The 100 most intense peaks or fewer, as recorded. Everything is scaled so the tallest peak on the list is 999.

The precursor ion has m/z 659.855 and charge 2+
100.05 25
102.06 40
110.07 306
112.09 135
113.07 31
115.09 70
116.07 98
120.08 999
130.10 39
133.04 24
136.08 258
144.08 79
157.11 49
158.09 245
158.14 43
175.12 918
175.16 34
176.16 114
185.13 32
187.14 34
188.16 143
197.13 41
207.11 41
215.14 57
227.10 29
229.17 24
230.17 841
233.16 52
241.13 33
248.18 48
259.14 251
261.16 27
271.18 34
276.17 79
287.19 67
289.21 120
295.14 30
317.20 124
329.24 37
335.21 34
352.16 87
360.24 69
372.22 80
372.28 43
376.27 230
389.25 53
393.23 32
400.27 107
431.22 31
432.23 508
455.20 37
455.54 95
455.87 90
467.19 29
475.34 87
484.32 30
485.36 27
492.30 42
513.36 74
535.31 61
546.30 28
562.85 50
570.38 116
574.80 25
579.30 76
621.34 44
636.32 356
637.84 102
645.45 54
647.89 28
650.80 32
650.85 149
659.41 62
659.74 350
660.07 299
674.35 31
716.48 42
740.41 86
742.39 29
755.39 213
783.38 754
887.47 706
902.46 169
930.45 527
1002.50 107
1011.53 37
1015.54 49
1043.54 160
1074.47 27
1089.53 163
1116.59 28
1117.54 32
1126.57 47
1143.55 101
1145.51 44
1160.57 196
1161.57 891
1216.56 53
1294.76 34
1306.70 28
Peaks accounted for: 175.12 [y(1)] | 276.17 [y(2)] | 389.25 [y(3)] | 740.41 [y(6)] | 887.47 [y(7)] | 1002.50 [y(8)] | 317.20 [b(1)] | 432.23 [b(2)] | 579.30 [b(3)] | 636.32 [b(4)] | 783.38 [b(5)] | 930.45 [b(6)] | 1043.54 [b(7)] | 157.11 [y(1)-H2O] | 158.09 [y(1)-NH3] | 259.14 [y(2)-NH3] | 372.22 [y(3)-NH3] | 1126.57 [b(8)-H2O] | 289.21 [a(1)] | 755.39 [a(5)] | 902.46 [a(6)] | 1015.54 [a(7)] | 650.85 [parent-H2O^2+] | 187.14 [internal-LT-CO] | 197.13 [internal-LT-H2O] | 215.14 [internal-LT] | 233.16 [internal-FL-CO] | 261.16 [internal-FL] | 295.14 [internal-FF] | 352.16 [internal-FGF] | 467.19 [internal-DFGF] | 112.09 [R-NH3 immonium] | 120.08 [F immonium] | 230.17 [whole tag]
Likeliest peptide: (tmt)-SDFGFFLTR (prob. 0.99)
Modified residues: a TMT 6/10/11-plex tag on the N-terminus | Elemental formula: C60[13C]4H92N13[15N]O16 | Protein match: Collagen IV NC1 domain-containing protein (V9GW22) | Residues: 1502-1510 | Termini: one end was not made by the enzyme | Residues the ladder does not order: none

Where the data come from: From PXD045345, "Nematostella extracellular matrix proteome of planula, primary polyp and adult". The biological source of the sample is Nematostella vectensis. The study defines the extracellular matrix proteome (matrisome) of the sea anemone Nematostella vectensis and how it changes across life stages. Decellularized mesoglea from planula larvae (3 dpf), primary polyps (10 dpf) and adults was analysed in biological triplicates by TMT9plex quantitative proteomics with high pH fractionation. Recorded for this sample: material: decellularized mesoglea (extracellular matrix). Protein cleavage by trypsin. Which instrument? Q Exactive.